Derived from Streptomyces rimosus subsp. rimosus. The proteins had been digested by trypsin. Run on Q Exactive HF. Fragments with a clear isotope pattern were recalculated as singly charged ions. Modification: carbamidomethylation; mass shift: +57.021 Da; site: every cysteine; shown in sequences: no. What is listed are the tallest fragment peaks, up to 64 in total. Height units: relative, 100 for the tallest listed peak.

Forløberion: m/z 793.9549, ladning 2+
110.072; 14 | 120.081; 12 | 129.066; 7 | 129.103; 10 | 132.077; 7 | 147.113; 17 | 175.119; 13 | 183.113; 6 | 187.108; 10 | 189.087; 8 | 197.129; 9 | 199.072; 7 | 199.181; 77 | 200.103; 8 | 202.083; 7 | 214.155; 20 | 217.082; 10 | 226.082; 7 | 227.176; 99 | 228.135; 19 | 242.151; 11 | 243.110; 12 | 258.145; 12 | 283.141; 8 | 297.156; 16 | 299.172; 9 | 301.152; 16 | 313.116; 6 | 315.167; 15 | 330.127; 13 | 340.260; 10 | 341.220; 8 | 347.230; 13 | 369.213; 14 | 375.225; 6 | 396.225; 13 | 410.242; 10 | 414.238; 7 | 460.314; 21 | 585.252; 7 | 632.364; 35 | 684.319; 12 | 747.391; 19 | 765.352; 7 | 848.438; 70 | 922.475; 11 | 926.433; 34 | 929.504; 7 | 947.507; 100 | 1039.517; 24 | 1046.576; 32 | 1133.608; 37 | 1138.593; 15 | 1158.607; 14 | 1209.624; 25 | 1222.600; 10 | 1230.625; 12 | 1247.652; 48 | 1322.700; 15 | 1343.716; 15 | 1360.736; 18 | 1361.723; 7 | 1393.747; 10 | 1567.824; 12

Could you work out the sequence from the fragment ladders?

From precursor m/z 793.9549 and charge 2+, the neutral mass comes to 1585.895 Da.

Here is the y series, read from the C-terminus and starting from water plus a proton (19.018):
y1 147.113: +128.095 = K
y3 347.230: +200.117 = tentatively L/I + S, or T + V, order unknown
y4 460.314: +113.084 = L/I
y6 632.364: +172.050 = tentatively D + G, order unknown
y7 747.391: +115.027 = D
y8 848.438: +101.047 = T
y9 947.507: +99.069 = V
y10 1046.576: +99.069 = V
y11 1133.608: +87.032 = S
y12 1247.652: +114.044 = N
y13 1360.736: +113.084 = L/I
Last y -> MH+ (whole peptide): 226.17 = a gap consistent with L/I + L/I

b series, read from the N-terminus, starting from a proton (1.007):
b2 227.176: +226.169 = a gap consistent with L/I + L/I
b3 340.260: +113.084 = L/I

The steps fix {226.169}LNSVVTD{172.050}L{200.117}K, where a mass stands for residues that they leave open. L = Leu or Ile.

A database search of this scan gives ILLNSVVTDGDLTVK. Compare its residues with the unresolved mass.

226.169 Da is IL, whose residues add up to 226.168.
172.050 Da is GD, whose residues add up to 172.048.
200.117 Da is TV, whose residues add up to 200.116.
Calculated mass 1585.893 Da; observed 1585.895 Da.

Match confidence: almost certain
Identified fragments: 147.113 (y1), 347.230 (y3), 460.314 (y4), 632.364 (y6), 747.391 (y7), 848.438 (y8), 947.507 (y9), 1046.576 (y10), 1133.608 (y11), 1247.652 (y12), 1360.736 (y13), 227.176 (b2), 340.260 (b3), 129.103 (y1-H2O), 929.504 (y9-H2O), 1230.625 (y12-NH3), 1343.716 (y13-NH3), 199.181 (a2), 187.108 (int. SV), 189.087 (int. TD-CO), 199.072 (int. TD-H2O), 202.083 (int. NS), 217.082 (int. TD), 228.135 (int. LN), 283.141 (int. NSV-H2O), 297.156 (int. LNS-H2O), 301.152 (int. NSV), 315.167 (int. LNS), 341.220 (int. LLN), 414.238 (int. LNSV)